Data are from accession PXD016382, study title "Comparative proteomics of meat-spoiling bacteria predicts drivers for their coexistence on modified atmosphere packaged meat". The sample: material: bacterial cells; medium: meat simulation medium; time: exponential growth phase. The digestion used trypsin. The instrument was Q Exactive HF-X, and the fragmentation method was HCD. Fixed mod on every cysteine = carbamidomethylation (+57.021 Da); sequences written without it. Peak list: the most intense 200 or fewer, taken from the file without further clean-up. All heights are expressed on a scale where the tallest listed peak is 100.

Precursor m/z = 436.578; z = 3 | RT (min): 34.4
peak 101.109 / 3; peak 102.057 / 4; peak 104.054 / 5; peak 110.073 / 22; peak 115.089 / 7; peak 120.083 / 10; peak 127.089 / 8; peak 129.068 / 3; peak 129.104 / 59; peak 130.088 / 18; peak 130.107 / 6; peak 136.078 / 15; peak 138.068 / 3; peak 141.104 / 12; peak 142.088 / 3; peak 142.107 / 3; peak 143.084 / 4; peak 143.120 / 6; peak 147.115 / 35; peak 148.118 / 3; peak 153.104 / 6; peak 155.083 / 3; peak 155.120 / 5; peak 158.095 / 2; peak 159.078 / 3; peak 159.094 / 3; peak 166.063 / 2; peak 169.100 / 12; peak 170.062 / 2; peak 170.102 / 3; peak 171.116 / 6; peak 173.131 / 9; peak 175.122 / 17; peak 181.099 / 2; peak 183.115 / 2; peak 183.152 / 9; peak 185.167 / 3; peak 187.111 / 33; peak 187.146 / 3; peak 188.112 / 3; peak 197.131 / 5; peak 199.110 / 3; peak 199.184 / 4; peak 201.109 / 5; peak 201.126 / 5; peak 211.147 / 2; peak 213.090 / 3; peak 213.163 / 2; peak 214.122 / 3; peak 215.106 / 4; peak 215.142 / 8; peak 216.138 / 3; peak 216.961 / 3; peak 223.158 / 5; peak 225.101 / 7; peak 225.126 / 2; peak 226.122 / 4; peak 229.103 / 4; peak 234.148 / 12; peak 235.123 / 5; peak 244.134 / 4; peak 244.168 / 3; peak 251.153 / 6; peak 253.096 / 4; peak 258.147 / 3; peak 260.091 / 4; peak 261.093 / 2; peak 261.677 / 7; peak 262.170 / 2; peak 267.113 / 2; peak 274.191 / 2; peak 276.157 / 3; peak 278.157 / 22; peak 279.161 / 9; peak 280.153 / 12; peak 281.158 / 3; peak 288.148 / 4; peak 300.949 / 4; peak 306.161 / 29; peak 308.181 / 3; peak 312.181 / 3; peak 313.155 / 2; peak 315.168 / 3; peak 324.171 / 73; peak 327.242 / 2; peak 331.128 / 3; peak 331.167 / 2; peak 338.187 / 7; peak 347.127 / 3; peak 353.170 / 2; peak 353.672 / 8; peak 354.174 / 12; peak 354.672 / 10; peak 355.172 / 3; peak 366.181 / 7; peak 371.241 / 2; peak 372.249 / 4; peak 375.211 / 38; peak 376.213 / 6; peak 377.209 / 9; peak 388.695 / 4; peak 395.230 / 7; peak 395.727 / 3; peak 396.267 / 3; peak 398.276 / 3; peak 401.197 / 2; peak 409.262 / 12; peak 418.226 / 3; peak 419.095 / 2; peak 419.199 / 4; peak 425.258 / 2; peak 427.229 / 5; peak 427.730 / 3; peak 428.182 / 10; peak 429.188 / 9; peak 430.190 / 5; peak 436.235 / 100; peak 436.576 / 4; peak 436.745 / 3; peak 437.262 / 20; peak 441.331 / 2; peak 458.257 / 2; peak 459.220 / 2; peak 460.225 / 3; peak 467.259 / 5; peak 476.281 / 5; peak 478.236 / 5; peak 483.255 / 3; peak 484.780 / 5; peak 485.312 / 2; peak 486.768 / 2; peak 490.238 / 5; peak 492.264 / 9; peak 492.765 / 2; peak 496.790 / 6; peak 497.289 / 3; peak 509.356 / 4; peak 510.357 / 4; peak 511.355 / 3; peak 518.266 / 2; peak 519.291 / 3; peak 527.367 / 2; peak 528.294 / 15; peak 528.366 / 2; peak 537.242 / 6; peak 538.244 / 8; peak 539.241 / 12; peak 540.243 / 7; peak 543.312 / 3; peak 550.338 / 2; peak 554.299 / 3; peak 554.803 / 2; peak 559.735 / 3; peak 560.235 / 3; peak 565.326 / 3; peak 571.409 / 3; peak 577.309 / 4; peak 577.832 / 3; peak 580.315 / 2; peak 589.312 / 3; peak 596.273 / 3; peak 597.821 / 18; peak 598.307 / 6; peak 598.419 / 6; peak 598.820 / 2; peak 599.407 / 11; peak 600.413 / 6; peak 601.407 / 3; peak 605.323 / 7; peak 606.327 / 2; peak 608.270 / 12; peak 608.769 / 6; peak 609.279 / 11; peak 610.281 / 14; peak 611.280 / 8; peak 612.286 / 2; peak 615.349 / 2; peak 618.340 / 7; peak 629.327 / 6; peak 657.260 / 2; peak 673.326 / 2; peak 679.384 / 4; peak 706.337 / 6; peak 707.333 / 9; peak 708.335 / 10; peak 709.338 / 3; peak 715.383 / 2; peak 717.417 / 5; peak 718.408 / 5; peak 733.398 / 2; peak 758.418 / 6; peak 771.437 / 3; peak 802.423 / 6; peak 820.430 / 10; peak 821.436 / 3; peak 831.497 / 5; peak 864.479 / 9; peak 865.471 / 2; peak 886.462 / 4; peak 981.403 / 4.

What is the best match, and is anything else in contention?
LSDKFVKDPMK - 0.99

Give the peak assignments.
K immonium at 101.109, M immonium at 104.054, F immonium at 120.083, y1-H2O at 129.104, y1-NH3 at 130.088, y1-H2O M+1 at 130.107, y1 at 147.115, y1 M+1 at 148.118, a2 at 173.131, b2-H2O at 183.115, b2 at 201.126, y2 at 278.157, y2 M+1 at 279.161, y3 at 375.211, y3 M+1 at 376.213, b4-NH3 at 427.229, parent(3+) at 436.576, b8-H2O(2+) at 458.257, b8(2+) at 467.259, y4 at 490.238, y8(2+) at 496.790, y8(2+) M+1 at 497.289, y9(2+) at 554.299, y9(2+) M+1 at 554.803, y10-NH3(2+) at 589.312, y10(2+) at 597.821, y5 at 618.340, y7 at 864.479